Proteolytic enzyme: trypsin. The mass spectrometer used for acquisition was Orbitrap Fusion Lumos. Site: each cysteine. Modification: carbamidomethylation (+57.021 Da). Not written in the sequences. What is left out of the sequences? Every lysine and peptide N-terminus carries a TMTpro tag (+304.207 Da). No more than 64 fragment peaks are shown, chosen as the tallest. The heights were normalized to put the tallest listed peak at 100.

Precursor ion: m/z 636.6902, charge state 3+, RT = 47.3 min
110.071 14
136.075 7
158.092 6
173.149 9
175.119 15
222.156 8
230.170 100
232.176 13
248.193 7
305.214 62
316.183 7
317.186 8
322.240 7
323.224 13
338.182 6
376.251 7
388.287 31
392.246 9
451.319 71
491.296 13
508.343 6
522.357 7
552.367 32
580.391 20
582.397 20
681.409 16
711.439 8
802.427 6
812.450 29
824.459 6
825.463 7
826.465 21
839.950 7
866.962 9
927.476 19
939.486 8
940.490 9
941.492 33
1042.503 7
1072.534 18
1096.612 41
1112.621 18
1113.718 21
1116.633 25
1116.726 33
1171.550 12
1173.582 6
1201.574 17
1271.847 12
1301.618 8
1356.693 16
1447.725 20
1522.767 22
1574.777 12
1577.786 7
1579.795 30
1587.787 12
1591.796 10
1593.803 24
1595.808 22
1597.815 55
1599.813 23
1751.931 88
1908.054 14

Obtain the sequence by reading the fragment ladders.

Precursor m/z 636.6902 at 3+ works out to 1907.049 Da neutral mass.

y ions, from the C-terminus, starting at water plus a proton (19.018):
y1 451.319: +432.301 = K(+304.21)
y2 552.367: +101.048 = T
y3 681.409: +129.042 = E
y4 812.450: +131.041 = M
y5 927.476: +115.026 = D
y6 1042.503: +115.027 = D
y7 1171.550: +129.047 = E
MH+ minus the last y ion: 736.51 = K(+304.21) with the terminal +304.21

The b-ion series, read from the N-terminus, with a start of 1.007 (one proton):
b 1096.612: +1095.605 = a gap (residues unknown)
b 1356.693: +260.081 = a gap consistent with E + M
Spacing between the final b ion and MH+ minus water: 533.35 = a gap consistent with K(+304.21) + T

The peptide comes out as KEDDMETK, calculated mass 1907.049 Da.

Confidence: confident
Ion assignments: 451.319 (y1+ +K), 552.367 (y2+ +T), 681.409 (y3+ +E), 812.450 (y4+ +M), 927.476 (y5+ +D), 1042.503 (y6+ +D), 1171.550 (y7+ +E), 491.296 (b3++ +KED), 1096.612 (b4+ +D), 1356.693 (b6+ +ME), 1908.054 (prec+), 305.214 (intact tag)